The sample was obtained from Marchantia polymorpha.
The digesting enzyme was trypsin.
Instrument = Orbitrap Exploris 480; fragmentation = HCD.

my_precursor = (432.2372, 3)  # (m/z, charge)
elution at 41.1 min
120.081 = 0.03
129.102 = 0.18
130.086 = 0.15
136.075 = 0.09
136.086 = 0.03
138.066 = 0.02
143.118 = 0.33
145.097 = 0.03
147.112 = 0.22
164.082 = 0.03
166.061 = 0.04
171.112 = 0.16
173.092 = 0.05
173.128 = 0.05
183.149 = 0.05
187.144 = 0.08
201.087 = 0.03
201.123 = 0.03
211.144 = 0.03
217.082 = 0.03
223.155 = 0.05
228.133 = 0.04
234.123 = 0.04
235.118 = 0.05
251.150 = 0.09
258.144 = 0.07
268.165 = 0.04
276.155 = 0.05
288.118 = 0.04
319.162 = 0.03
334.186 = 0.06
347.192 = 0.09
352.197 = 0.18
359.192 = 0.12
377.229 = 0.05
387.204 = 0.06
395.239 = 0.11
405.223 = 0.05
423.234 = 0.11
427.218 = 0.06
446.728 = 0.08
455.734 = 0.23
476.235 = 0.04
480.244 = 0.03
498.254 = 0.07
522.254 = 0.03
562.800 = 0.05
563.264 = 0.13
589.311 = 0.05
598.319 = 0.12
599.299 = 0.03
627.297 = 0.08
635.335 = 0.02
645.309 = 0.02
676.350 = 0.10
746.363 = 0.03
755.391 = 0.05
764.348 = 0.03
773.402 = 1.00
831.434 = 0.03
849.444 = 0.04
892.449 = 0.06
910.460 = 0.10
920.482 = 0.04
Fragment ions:
y1	147.11
y2	276.16
y3	347.19
y4	476.24
y5	563.26
y6	676.35
y7	773.40
y7^2	387.20
y8	910.46
y8^2	455.73
y10^2	562.80
y11^2	598.32
b2	171.11
y1-18	129.10
y1-17	130.09
y2-18	258.14
y7-18	755.39
y8-18	892.45
y8-18^2	446.73
y11-18^2	589.31
a2	143.12
internal AT-28	145.10
internal AT	173.09
internal LS-28	173.13
internal PL-28	183.15
internal EA	201.09
internal LS	201.12
internal PL	211.14
internal SE	217.08
internal LH-28	223.16
internal HP	235.12
internal LH	251.15
internal SEA	288.12
internal TLH-18	334.19
internal TLH	352.20
internal ATLH	423.23
internal PLSE	427.22
internal PLSEA	498.25
internal PLSEAE	627.30
Suggested sequence: VATLHPLSEAEK
Posterior probability: 99%
Could also be: none
Formula: C57H95N15O19
Calculated monoisotopic mass: 1293.6929 Da
Precursor mass error: -2.4 ppm
Matched intensity: 80%
Bond coverage: 10 of 11
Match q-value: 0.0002
From protein: Dolichyl-diphosphooligosaccharide--protein glycosyltransferase subunit 2 (AXG93_3105s1190, A0A176WLM7)
Location: 24-35
Cleavage: one end was not made by the enzyme